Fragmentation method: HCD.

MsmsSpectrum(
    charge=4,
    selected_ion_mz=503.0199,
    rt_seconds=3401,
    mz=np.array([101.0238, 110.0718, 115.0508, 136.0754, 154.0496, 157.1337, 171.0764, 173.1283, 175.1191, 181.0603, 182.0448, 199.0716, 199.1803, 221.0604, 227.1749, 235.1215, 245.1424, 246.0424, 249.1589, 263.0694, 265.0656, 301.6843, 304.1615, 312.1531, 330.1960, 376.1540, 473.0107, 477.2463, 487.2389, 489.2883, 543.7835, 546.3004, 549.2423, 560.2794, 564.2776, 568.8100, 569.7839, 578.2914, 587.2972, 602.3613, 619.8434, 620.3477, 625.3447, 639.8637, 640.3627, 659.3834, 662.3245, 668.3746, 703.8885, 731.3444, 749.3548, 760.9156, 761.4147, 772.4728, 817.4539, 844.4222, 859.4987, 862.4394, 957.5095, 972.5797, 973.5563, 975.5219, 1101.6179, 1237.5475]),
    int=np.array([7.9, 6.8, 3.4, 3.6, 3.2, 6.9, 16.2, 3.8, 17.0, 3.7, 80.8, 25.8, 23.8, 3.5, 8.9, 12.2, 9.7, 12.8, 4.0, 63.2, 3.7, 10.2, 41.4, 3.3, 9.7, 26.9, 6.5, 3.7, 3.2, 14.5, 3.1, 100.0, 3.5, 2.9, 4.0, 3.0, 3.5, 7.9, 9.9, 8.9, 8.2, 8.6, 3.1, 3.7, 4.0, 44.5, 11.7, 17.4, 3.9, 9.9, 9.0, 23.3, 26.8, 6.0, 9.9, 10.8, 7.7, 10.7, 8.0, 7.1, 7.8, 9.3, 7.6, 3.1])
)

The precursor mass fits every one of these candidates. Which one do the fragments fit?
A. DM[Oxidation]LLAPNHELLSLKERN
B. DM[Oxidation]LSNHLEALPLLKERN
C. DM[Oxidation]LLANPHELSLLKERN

Selected: C, DM[Oxidation]LLANPHELSLLKERN.

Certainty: firm
Matched peaks:
110.0718	immonium H
115.0508	y1-H2O
199.0716	b2-CH4SO
199.1803	int LL-CO
227.1749	int LL
263.0694	b2
312.1531	b3-CH4SO
330.1960	y5++
376.1540	b3
477.2463	int PHEL
546.3004	y4
560.2794	b5
564.2776	int PHELS
619.8434	y10++
620.3477	y10++ iso1
659.3834	y5
668.3746	y11++
760.9156	y13++
761.4147	y13++ iso1
772.4728	y6
817.4539	y14++
859.4987	y7
972.5797	y8
1101.6179	y9